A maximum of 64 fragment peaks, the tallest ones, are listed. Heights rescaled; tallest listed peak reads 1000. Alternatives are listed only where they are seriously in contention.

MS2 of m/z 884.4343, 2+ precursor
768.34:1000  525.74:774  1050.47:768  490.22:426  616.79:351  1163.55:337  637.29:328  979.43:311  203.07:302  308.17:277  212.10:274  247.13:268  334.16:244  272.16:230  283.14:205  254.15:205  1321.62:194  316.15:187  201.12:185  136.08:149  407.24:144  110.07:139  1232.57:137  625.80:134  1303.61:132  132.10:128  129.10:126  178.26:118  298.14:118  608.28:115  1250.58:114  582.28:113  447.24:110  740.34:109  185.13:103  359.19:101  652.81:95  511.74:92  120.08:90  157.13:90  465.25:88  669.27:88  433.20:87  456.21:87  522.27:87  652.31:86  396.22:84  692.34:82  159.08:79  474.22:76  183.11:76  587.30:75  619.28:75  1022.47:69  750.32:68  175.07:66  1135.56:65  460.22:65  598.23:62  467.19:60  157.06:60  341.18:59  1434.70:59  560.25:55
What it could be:
1. VAHVDDMPNALSALSDL (prob. 99%)
Error: +1.8 ppm | Backbone bonds with an ion: 14 of 16 | Species: Homo sapiens | Observed mass: 1766.854 Da | Order taken from the database: V1-H3
Matched peaks: 768.34 [b(7)], 525.74 [b(10) 2+], 1050.47 [b(10)], 490.22 [b(9) 2+], 616.79 [b(12)-H2O 2+], 1163.55 [b(11)], 637.29 [b(6)], 979.43 [b(9)], 203.07 [int SD], 308.17 [b(3)], 212.10 [int PN], 247.13 [y(2)], 334.16 [y(3)], 272.16 [int ALS], 283.14 [int PNA], 254.15 [int ALS-H2O], 1321.62 [b(13)], 316.15 [y(3)-H2O], 201.12 [int LS], 407.24 [b(4)], 110.07 [imm. H], 1232.57 [b(12)-H2O], 625.80 [b(12) 2+], 1303.61 [b(13)-H2O], 132.10 [y(1)], 1250.58 [b(12)], 582.28 [b(11) 2+], 447.24 [y(4)], 740.34 [a(7)], 185.13 [int AL], 359.19 [int SALS], 652.81 [b(13)-NH3 2+], 157.13 [int AL-CO], 433.20 [b(8) 2+], 522.27 [b(5)], 652.31 [b(13)-H2O 2+], 396.22 [int PNAL], 159.08 [int SA], 183.11 [int LS-H2O], 587.30 [y(6)-H2O], 619.28 [b(6)-H2O], 1022.47 [a(10)], 750.32 [b(7)-H2O], 175.07 [int SD-CO], 1135.56 [a(11)], 467.19 [int HVDD], 1434.70 [b(14)]

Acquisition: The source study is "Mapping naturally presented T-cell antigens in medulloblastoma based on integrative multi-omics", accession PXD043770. Sample organism: Homo sapiens. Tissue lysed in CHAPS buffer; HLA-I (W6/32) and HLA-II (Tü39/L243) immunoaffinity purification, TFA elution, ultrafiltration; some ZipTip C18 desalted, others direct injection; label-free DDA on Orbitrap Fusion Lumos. No protease was added before measurement. How were the spectra acquired? On Orbitrap Fusion Lumos, using HCD.